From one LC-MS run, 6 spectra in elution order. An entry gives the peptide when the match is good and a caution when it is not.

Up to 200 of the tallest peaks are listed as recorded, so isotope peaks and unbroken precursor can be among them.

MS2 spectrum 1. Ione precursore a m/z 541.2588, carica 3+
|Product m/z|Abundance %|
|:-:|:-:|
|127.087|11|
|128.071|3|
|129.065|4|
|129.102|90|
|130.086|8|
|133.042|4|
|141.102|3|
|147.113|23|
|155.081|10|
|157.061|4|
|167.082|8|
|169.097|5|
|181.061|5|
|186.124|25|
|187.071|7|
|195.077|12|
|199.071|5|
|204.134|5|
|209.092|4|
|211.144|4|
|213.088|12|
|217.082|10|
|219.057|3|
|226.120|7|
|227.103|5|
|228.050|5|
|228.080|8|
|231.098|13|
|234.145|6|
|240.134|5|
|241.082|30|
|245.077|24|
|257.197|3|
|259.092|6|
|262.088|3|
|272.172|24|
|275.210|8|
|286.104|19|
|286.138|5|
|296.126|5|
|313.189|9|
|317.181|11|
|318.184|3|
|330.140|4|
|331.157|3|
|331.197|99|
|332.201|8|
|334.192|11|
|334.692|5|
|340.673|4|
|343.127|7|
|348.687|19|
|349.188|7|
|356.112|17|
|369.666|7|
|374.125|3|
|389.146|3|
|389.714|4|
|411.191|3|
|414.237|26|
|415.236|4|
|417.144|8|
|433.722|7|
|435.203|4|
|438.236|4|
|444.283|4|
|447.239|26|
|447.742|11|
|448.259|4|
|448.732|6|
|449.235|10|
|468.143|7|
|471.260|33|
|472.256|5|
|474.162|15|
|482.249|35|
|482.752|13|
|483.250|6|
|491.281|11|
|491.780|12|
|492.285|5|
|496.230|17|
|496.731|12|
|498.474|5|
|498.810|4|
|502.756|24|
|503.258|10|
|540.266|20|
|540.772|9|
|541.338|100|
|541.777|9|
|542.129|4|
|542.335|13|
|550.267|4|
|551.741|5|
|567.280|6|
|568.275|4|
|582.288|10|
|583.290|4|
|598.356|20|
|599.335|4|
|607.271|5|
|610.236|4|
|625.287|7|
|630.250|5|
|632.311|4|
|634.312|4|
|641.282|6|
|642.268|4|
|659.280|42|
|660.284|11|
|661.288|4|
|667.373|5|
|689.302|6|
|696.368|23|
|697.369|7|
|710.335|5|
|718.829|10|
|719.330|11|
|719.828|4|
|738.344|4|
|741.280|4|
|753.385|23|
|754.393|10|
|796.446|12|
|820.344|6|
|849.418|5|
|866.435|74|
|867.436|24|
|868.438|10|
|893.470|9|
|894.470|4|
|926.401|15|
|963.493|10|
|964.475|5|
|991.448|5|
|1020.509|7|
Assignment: GKPGDM(ox)GPP(ox)GPQGPP(ox)GK - 50%; else GKP(ox)GDMGPP(ox)GPQGPP(ox)GK - 40%
Positional isomers that this scan does not fully resolve.
Peak labels for the leading candidate: y1-18 129.10, y1-17 130.09, y1 147.11, b2-17 169.10, b2 186.12, y2 204.13, y3 317.18, y3 M+1 318.18, b7^2 330.14, y7^2 348.69, y7^2 M+1 349.19, b8-18^2 369.67, y4 414.24, y4 M+1 415.24, int PGDM(ox) 417.14, y9^2 433.72, y5 471.26, int PGDM(ox)G 474.16, y10^2 482.25, y10^2 M+1 482.75, y10^2 M+2 483.25, y6-17 582.29, y6-17 M+1 583.29, b7 659.28, b7 M+1 660.28, b7 M+2 661.29, y7 696.37, y7 M+1 697.37, y15^2 718.83, y15^2 M+1 719.33, y15^2 M+2 719.83, y8 753.39, y8 M+1 754.39, y9-17 849.42, y9 866.44, y9 M+1 867.44, y9 M+2 868.44, b10 926.40, y10 963.49, y11 1020.51

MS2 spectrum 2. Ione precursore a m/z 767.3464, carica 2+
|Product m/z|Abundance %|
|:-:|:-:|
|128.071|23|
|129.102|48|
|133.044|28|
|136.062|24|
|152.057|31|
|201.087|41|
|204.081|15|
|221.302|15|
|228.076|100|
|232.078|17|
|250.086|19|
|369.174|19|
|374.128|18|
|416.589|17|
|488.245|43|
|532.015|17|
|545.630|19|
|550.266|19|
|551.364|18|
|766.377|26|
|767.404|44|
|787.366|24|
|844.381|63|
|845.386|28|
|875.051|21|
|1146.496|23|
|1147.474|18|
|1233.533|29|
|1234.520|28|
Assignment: EAVSSSQGPSDPTDR picked at isotope +1 - 90%
Monoisotopic mass: 1531.6750 Da
Matched intensity: 32%
Cleavages seen: 6 of 14
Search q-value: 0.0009
Order not shown by the fragments: E1-A2, S5-Q7, P9-D11, P12-R15
Peak labels: b2 201.09, b4-18 369.17, y4 488.25, y7 787.37, y8 844.38, y8 M+1 845.39, y11 1146.50, y12 1233.53

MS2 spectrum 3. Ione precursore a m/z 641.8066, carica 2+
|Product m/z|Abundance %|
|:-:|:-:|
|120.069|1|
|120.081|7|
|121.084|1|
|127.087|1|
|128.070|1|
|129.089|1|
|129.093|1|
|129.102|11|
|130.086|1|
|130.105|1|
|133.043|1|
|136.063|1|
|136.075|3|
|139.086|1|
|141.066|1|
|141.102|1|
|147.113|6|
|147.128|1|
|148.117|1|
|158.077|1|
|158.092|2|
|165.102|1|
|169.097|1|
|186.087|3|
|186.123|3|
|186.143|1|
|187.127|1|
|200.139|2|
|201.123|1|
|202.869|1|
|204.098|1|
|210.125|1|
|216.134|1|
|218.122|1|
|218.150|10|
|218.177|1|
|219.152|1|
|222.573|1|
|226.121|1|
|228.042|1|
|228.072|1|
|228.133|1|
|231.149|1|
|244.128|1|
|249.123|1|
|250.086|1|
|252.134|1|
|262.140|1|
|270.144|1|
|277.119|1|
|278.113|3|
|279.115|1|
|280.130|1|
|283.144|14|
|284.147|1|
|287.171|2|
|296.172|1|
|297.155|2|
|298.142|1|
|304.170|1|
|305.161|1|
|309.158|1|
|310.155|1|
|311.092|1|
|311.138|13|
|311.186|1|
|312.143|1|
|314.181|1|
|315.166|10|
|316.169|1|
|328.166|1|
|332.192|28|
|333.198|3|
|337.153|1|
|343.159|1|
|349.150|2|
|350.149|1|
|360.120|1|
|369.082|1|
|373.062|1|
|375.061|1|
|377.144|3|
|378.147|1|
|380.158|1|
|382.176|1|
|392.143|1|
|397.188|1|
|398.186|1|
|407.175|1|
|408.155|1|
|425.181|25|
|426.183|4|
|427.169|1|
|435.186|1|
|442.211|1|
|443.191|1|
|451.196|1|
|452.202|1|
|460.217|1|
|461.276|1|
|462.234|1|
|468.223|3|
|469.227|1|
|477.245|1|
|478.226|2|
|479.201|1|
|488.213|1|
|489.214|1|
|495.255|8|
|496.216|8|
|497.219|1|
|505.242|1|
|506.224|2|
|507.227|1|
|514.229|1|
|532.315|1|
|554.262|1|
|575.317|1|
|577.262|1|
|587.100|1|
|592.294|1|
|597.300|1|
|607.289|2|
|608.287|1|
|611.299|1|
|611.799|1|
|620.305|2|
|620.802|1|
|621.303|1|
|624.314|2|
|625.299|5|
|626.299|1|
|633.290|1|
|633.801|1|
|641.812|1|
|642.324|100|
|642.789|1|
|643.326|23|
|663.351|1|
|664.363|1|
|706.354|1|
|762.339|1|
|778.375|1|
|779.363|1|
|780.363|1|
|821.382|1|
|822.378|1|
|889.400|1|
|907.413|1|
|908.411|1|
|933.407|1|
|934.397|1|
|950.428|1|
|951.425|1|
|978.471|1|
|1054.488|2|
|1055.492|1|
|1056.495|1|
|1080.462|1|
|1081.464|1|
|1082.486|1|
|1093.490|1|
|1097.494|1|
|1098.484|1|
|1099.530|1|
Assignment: not identified

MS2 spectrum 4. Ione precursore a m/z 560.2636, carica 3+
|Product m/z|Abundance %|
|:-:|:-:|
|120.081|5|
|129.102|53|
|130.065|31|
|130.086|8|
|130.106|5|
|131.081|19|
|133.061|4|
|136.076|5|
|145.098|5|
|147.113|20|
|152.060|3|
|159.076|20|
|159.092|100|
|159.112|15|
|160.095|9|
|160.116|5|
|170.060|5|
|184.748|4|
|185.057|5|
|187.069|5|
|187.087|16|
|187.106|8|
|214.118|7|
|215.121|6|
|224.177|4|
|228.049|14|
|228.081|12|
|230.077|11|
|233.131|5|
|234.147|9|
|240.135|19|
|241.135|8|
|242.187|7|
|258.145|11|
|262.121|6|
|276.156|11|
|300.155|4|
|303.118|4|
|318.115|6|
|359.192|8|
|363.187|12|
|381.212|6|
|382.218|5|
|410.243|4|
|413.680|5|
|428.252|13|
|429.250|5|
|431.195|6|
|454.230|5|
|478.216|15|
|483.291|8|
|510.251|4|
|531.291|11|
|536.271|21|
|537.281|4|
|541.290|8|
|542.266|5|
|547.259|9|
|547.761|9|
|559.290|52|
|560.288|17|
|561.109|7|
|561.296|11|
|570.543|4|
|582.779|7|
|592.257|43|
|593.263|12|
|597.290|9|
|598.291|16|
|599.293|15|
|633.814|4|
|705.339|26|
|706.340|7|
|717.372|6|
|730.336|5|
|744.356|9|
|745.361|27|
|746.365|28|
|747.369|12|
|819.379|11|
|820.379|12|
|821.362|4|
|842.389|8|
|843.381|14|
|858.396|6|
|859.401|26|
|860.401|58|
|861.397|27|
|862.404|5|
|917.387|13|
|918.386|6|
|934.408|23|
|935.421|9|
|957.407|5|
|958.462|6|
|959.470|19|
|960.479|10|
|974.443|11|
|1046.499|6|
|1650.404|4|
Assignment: KLGEMWN(deam)NLNDSEK - 70%; else KLGEMWNN(deam)LNDSEK - 30%
Positional isomers that this scan does not fully resolve.
Peak labels for the leading candidate: y1-18 129.10, y1-17 130.09, y1-18 M+1 130.11, y1 147.11, immonium W 159.09, immonium W M+1 160.10, b2-18 224.18, int N(deam)N 230.08, b2 242.19, y2-18 258.15, y2 276.16, int LGE 300.16, int GEM 318.12, y3 363.19, b4-18 410.24, b4 428.25, int LGEM 431.20, y4 478.22, b5-18 541.29, b5-17 542.27, y5 592.26, y5 M+1 593.26, y6 705.34, y6 M+1 706.34, a6 717.37, b6 745.36, y7 819.38, b7-18 842.39, b7-17 843.38, b7 860.40, b7 M+1 861.40, b7 M+2 862.40, y8-17 917.39, y8-17 M+1 918.39, y8 934.41, b8-17 957.41, b8 974.44

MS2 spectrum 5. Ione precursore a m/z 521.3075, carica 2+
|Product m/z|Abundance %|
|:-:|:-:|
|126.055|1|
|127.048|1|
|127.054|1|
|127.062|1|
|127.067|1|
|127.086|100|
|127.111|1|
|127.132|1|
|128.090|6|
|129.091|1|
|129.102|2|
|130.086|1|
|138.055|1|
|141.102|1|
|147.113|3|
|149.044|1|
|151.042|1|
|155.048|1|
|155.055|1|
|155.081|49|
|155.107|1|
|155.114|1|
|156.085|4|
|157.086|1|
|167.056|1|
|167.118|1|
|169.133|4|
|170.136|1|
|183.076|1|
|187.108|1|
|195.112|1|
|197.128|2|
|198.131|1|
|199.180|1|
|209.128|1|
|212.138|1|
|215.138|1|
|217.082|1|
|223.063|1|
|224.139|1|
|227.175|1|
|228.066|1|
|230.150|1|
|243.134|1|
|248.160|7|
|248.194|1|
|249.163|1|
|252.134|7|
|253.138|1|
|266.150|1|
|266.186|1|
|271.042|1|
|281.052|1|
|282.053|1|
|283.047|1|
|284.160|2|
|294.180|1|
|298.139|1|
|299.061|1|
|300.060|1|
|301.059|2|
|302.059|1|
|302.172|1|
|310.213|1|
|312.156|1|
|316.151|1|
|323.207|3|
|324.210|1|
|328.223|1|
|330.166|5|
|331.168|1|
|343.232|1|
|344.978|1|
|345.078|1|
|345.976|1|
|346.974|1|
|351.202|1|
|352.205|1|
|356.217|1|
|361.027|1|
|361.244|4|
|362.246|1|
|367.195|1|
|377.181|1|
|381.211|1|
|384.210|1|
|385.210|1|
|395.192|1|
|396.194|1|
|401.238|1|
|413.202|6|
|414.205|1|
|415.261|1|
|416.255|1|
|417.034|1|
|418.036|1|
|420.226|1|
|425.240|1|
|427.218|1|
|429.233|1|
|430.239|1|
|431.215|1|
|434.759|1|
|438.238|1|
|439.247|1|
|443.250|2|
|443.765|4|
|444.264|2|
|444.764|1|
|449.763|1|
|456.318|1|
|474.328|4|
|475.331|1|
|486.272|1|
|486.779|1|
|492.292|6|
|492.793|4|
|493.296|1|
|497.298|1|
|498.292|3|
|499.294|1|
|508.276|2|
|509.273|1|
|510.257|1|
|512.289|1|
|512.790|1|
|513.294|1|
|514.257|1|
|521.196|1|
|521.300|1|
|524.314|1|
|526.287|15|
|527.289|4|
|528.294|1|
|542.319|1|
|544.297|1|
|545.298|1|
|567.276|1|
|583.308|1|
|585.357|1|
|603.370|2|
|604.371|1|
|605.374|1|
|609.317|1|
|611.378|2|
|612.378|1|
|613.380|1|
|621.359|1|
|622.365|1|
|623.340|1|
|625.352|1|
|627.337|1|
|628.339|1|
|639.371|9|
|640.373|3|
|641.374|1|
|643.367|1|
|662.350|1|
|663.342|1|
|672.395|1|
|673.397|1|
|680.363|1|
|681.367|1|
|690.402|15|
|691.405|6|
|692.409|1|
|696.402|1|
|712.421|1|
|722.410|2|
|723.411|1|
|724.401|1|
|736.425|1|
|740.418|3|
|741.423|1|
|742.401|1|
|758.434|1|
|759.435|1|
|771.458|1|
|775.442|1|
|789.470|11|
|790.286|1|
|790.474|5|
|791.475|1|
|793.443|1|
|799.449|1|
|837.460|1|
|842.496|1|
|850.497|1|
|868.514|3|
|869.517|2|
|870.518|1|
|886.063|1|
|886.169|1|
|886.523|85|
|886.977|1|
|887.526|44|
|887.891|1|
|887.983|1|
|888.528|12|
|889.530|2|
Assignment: RC(cam)LHILTK picked at isotope +1 - 90%
Monoisotopic mass: 1039.5961 Da
Matched intensity: 5%
Cleavages seen: 4 of 7
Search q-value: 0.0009
Order not shown by the fragments: R1-H4
Peak labels: y1-18 129.10, y1-17 130.09, y1 147.11, y2-18 230.15, y2 248.16, y2 M+1 249.16, y3-18 343.23, y3 361.24, y3 M+1 362.25, y4-18 456.32, y4 474.33, y4 M+1 475.33, p-17^2 512.29, p-17^2 M+1 512.79, p-17^2 M+2 513.29, b4 567.28, b5-18 662.35, b5-17 663.34, b5 680.36, b5 M+1 681.37, b6-18 775.44, b6 793.44

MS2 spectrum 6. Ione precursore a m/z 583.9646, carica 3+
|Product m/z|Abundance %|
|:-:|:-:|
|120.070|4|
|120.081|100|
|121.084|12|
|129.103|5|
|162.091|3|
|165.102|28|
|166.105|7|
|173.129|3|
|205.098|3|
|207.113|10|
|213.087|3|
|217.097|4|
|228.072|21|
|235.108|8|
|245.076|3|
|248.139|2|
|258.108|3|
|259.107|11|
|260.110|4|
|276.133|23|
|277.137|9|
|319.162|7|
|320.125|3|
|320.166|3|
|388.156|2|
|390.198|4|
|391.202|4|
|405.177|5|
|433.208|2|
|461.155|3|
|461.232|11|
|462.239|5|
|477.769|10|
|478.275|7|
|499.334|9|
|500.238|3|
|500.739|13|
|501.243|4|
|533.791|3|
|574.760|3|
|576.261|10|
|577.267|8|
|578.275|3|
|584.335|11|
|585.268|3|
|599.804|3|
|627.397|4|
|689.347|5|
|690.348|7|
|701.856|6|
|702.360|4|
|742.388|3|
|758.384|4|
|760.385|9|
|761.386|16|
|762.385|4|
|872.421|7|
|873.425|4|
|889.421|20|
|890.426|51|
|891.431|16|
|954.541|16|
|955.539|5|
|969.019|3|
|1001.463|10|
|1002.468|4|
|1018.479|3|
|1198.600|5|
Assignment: FSLGFDEPTEQPVRK - 90%
Monoisotopic mass: 1748.8733 Da
Matched intensity: 36%
Cleavages seen: 6 of 14
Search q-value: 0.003
Order not shown by the fragments: F1-S2, G4-F5, D6-E7, P8-E10, P12-K15
Peak labels: immonium F 120.08, immonium F M+1 121.08, y1-18 129.10, a2 207.11, b2-18 217.10, b2 235.11, int GFD 320.13, int LGFD 433.21, y8^2 477.77, y8^2 M+1 478.28, y4 499.33, y10^2 599.80, y5 627.40, y12^2 701.86, y12^2 M+1 702.36, y13^2 758.38, y8 954.54, y8 M+1 955.54, y10 1198.60

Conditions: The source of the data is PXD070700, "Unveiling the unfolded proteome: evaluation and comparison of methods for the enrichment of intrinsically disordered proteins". Organism(s): Homo sapiens. Experimental condition: strain: MDA-MB-231; material: cells; health: breast adenocarcinoma; medium: DMEM with 10% fetal bovine serum; extract: perchloric acid extraction (5%). The protein sample was treated with trypsin for digestion. MS instrument: Orbitrap Exploris 240 | fragmentation: HCD.